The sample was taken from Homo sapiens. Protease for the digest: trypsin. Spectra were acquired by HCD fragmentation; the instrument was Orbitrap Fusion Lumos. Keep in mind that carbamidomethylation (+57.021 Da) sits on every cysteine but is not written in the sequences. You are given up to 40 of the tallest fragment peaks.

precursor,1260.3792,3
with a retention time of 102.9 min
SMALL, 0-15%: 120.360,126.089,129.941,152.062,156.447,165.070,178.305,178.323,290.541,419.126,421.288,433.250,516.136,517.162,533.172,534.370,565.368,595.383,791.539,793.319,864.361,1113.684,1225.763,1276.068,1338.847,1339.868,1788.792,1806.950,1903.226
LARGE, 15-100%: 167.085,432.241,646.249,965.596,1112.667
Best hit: (+27.99)-M(+15.99)NENLFASFIAPTILGLPAAVLIILFPPLLIPTSK, 40%
Neutral mass: 3778.116 Da
Matched peaks: b5 646.249, y9 965.596, y4 432.241, y10 1112.667, b6 793.319, int PPLLI 534.370, b4 533.172, y11 1225.763, y18 1903.226, b3 419.126, y12 1338.847, b7 864.361, b4-NH3 516.136, int PTILGL 595.383